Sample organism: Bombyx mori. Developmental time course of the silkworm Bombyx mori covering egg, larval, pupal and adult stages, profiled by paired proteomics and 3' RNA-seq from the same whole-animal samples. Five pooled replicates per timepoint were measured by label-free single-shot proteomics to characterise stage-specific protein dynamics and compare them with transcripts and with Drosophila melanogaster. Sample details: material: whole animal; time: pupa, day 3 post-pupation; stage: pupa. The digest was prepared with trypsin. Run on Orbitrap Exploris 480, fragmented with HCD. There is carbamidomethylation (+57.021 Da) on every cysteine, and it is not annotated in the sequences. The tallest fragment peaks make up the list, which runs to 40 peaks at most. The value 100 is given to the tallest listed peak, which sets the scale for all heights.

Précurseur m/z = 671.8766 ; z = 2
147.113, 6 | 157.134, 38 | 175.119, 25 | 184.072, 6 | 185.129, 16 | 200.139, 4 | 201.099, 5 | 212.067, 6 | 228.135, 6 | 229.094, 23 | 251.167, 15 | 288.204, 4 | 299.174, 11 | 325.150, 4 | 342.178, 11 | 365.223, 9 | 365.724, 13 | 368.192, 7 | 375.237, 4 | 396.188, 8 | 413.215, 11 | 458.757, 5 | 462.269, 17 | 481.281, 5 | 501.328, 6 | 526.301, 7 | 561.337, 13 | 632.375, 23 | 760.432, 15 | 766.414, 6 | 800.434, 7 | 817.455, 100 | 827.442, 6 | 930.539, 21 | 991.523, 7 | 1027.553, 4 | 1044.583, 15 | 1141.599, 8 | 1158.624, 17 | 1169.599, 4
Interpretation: AINNLGQAVSSIR [0.99]
Elemental formula: C56H99N19O19; Calculated monoisotopic mass: 1341.7365 Da; Bonds covered: 11 of 12; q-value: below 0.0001; Source protein: KETTIN (Bmkettin, Q8T103); Location: 1922-1934; Organism: Bombyx mori
Peak assignments:
175.12 → y1
288.20 → y2
375.24 → y3
462.27 → y4
561.34 → y5
632.38 → y6
760.43 → y7
817.46 → y8
930.54 → y9
1044.58 → y10
1158.62 → y11
185.13 → b2
299.17 → b3
413.22 → b4
526.30 → b5
800.43 → y8-NH3
1027.55 → y10-NH3
1141.60 → y11-NH3
396.19 → b4-NH3
157.13 → a2
200.14 → int(IN-CO)
201.10 → int(NN-CO)
228.14 → int(IN)
229.09 → int(NN)
342.18 → int(INN)